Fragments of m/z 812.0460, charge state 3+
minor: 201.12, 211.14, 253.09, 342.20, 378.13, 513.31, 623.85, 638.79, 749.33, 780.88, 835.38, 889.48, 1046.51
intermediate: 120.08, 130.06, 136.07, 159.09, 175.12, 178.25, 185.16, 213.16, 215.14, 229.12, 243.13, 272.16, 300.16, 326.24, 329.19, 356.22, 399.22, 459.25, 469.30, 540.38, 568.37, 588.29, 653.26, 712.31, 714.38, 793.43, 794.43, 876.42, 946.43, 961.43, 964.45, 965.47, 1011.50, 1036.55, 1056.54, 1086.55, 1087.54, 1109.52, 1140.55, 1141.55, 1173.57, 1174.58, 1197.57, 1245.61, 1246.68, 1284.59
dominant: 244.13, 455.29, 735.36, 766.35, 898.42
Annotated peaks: 175.12 is y1 +R, 459.25 is y3 +FH, 588.29 is y4 +E, 735.36 is y5 +F, 898.42 is y6 +Y, 1011.50 is y7 +L, 1140.55 is y8 +E, 1197.57 is y9 +G, 1284.59 is y10 +S, 653.26 is b6, 766.35 is b7 +L, 964.45 is b9 +PT, 712.31 is b13(2+), 946.43 is b9-18, 638.79 is b12-18(2+), 300.16 is int(GEL), 120.08 is immonium F, 136.07 is immonium Y, 159.09 is immonium W, 1141.55 is y8+i
Sequence: TNQGHDLPTWSGELYFEFHR (confidence 99%)
Error: +1.0 ppm
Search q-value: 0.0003
Precursor neutral mass: 2433.116 Da

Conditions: Experimental condition: organism: Saccharomyces cerevisiae. The proteins underwent trypsin digestion. Fragmentation by HCD.